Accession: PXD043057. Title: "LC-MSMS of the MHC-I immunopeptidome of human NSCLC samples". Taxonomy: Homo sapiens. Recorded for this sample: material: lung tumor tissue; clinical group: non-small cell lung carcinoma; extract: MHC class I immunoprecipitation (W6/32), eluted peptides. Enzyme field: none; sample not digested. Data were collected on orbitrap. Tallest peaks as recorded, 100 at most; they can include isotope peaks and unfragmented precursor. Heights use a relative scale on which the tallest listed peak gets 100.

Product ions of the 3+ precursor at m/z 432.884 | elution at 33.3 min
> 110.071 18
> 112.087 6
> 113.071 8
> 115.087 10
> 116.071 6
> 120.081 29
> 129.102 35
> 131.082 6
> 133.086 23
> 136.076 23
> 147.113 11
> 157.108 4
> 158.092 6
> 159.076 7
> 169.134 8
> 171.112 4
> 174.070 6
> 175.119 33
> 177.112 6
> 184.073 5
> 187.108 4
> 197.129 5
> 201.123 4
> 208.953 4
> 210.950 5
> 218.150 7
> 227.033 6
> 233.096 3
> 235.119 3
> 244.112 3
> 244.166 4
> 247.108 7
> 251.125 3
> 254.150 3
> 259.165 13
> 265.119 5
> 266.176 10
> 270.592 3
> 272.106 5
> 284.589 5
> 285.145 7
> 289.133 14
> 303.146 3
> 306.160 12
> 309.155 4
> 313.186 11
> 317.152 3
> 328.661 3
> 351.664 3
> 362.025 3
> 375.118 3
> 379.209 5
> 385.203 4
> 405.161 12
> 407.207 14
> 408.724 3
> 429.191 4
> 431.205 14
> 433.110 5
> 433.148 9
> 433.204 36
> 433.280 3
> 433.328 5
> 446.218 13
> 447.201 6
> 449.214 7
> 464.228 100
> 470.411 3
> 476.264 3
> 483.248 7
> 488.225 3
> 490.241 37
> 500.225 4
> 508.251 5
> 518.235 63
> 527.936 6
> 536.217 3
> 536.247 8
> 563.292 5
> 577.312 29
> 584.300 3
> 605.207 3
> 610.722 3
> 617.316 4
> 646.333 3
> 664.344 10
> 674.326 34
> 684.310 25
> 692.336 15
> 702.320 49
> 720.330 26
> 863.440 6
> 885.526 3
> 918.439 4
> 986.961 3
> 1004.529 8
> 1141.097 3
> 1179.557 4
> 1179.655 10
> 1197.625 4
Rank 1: EYRSPSLGTMR (99%)
Chemical formula: C54H89N17O18S
Share of listed intensity explained: 48%
Cleavages seen: 10 of 10
Residues the ladder does not order: none
Annotation: 112.09 is Imm-R-NH3, 131.08 is internal GT-CO, 136.08 is Imm-Y, 157.11 is y1-H2O, 158.09 is y1-NH3, 159.08 is internal GT, 171.11 is internal LG, 175.12 is y1, 201.12 is internal SL, 233.10 is internal TM, 265.12 is a2, 289.13 is y2-NH3, 306.16 is y2, 317.15 is b5++, 351.66 is b6-H2O++, 407.21 is y3, 431.21 is b3-H2O, 446.22 is y4-H2O, 447.20 is y4-NH3, 449.21 is b3, 464.23 is y4, 508.25 is a4, 518.24 is b4-H2O, 536.25 is b4, 577.31 is y5, 584.30 is y10++, 646.33 is y6-H2O, 664.34 is y6, 692.34 is a6, 702.32 is b6-H2O, 720.33 is b6, 1004.53 is y9